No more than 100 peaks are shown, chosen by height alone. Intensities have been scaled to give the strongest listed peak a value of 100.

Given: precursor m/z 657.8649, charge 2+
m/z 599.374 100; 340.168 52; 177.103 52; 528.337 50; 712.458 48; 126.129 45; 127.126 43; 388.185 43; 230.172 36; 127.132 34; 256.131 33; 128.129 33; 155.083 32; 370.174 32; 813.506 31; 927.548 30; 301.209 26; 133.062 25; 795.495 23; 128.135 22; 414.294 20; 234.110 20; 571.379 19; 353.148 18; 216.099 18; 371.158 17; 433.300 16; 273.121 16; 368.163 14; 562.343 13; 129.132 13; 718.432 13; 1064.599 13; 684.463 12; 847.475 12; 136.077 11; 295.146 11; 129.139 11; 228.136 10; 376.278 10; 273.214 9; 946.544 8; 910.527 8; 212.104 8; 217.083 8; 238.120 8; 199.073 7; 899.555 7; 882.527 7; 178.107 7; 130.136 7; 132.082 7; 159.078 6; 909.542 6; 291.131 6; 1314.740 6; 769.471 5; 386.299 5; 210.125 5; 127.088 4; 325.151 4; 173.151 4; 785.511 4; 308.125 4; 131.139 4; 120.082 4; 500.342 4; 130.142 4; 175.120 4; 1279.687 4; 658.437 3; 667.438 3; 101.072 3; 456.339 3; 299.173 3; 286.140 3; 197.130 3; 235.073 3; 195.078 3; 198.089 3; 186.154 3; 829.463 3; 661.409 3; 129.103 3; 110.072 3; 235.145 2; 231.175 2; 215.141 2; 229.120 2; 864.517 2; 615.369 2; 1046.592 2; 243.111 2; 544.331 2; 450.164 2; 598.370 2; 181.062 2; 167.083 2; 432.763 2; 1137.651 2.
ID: (+229.16)-ALNAITNPGTN
Chance of being right: 99%
Mods: a TMT 6/10/11-plex tag on the N-terminus | Monoisotopic mass: 1313.7142 Da | Intensity explained: 73% | Cleavages seen: 10 of 10 | From protein: Glutamine synthetase (glnA1, Q0K990) | Taxon: Cupriavidus necator | Termini: one end was not made by the enzyme
Peak annotations:
126.129: tag reporter
127.088: internal PG-28
127.126: tag reporter
127.132: tag reporter
128.129: tag reporter
128.135: tag reporter
129.132: tag reporter
129.139: tag reporter
130.136: tag reporter
130.142: tag reporter
131.139: tag reporter
133.062: y1
155.083: internal PG
159.078: internal GT
197.130: internal IT-18
212.104: internal NP
215.141: internal IT
216.099: y2-18
217.083: y2-17
228.136: internal LN
230.172: tag ion
231.175: tag ion isotope
234.110: y2
238.120: internal PGT-18
256.131: internal PGT
273.121: y3-18
273.214: a1
291.131: y3
299.173: internal LNA
301.209: b1
370.174: y4-18
371.158: y4-17
386.299: a2
388.185: y4
414.294: b2
500.342: a3
528.337: b3
571.379: a4
599.374: b4
684.463: a5
712.458: b5
785.511: a6
795.495: b6-18
813.506: b6
899.555: a7
909.542: b7-18
910.527: b7-17
927.548: b7
1064.599: b9-17

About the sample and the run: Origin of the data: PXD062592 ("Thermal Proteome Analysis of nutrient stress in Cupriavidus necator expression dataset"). Source organism: Cupriavidus necator H16. Experimental condition: strain: H16; material: cells. The proteins underwent trypsin digestion. Measurements were performed with Q Exactive as the instrument. Multiply charged fragments may be listed at their singly charged m/z, since the data were charge-deconvoluted.